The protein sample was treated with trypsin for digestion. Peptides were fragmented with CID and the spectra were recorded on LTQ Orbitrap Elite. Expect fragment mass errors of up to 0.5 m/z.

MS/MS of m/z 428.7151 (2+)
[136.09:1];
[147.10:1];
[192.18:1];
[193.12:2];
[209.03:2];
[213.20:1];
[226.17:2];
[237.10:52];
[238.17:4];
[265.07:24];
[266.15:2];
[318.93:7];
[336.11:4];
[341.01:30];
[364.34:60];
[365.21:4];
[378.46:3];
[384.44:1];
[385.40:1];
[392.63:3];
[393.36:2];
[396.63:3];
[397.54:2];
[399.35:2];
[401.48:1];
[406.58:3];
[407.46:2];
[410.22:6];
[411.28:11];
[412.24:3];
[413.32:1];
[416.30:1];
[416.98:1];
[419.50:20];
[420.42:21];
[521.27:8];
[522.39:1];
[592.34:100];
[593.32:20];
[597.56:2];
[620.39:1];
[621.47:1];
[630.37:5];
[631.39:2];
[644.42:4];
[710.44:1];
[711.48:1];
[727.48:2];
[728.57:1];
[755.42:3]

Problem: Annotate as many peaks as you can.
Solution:
m/z 237.10: a2
m/z 265.07: b2
m/z 336.11: b3
m/z 419.50: precursor-H2O++
m/z 521.27: y4
m/z 522.39: y4 isotope
m/z 592.34: y5
m/z 593.32: y5 isotope
m/z 755.42: y6

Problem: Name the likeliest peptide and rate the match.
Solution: TYANM(ox)IK
Confidence in the match: very strong

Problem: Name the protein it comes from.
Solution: Magnesium-transporting ATPase, P-type 1 (mgtA_1, A0AAX3GZ15), residues 690 to 696 (other genes whose proteins hold it: 1).

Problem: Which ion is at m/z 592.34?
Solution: The signal at m/z 592.34 corresponds to y5, namely the last 5 residues (ANMIK), charge 1+.